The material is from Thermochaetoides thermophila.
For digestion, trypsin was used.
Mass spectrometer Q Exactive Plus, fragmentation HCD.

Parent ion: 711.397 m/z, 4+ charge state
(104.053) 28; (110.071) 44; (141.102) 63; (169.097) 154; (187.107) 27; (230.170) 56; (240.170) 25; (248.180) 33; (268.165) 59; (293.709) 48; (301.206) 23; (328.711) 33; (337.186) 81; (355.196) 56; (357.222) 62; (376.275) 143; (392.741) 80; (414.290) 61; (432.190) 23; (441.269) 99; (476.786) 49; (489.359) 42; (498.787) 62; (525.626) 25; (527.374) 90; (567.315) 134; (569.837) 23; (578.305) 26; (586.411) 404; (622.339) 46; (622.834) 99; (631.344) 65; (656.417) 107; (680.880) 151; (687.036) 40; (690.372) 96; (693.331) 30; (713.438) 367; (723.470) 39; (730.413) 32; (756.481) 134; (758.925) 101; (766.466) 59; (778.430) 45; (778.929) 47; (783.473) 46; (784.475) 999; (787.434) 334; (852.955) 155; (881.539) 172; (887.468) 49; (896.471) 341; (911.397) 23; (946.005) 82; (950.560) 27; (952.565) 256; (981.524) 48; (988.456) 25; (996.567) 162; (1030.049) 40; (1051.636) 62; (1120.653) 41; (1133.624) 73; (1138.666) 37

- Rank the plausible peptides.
  [+229.1629]-ALLEGAPAVSMGGVVQHN[+0.9840]GTHPIK[+229.1629] (prob. 99%)

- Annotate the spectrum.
  104.053: imm(M)
110.071: imm(H)
141.102: internal AP-CO
169.097: internal AP
187.107: internal VS
230.170: cleaved tag
268.165: internal PAV
293.709: y(3)(2+)
301.206: b(1)
355.196: internal PAVS
376.275: y(1)
414.290: b(2)
441.269: y(6)(2+)
489.359: y(2)
498.787: y(7)(2+)
527.374: b(3)
567.315: y(8)(2+)
586.411: y(3)
622.339: y(9)-H2O(2+)
622.834: y(9)-NH3(2+)
631.344: y(9)(2+)
656.417: b(4)
680.880: y(10)(2+)
687.036: y(18)(3+)
713.438: b(5)
723.470: y(4)
730.413: y(11)(2+)
756.481: a(6)
758.925: y(12)(2+)
766.466: b(6)-H2O
778.430: y(13)-H2O(2+)
778.929: y(13)-NH3(2+)
784.475: b(6)
787.434: y(13)(2+)
852.955: y(14)(2+)
887.468: y(15)-H2O(2+)
896.471: y(15)(2+)
946.005: y(16)(2+)
952.565: b(8)
981.524: b(18)(2+)
996.567: y(7)
1030.049: y(18)(2+)
1051.636: b(9)
1120.653: b(10)-H2O
1133.624: y(8)
1138.666: b(10)

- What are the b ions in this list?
  b1, b2, b3, b4, b5, b6, b8, b9, b10 and b18.